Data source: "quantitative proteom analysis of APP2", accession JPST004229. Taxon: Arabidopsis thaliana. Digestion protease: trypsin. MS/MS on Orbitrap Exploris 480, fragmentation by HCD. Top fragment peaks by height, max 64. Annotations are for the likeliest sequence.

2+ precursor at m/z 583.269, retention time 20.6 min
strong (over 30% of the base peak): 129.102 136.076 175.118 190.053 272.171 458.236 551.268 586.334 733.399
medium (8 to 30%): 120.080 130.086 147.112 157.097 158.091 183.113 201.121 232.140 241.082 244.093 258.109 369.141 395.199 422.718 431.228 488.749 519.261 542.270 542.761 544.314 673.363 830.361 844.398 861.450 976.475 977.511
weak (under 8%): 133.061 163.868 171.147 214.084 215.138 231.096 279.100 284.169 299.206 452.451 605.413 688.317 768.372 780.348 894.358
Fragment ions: 120.080: imm F; 158.091: y1-NH3; 175.118: y1; 190.053: b1; 241.082: b2-CH4SO; 244.093: int(DQ); 272.171: y2; 369.141: b3-CH4SO; 422.718: y7-NH3++; 431.228: y7++; 458.236: y4; 488.749: y8++; 551.268: parent-CH4SO++; 586.334: y5; 733.399: y6; 830.361: b7-CH4SO; 861.450: y7; 894.358: b7; 976.475: y8
Assignment: [+42.0106]-M[+15.9949]DQFKGEPR 99%
Mods: acetylation on the N-terminus and oxidation on M1
Molecular formula: C49H76N14O17S
Calculated mass: 1164.5234 Da
Matched intensity: 59%
Bond coverage: 7 of 8
Observed mass: 1164.523 Da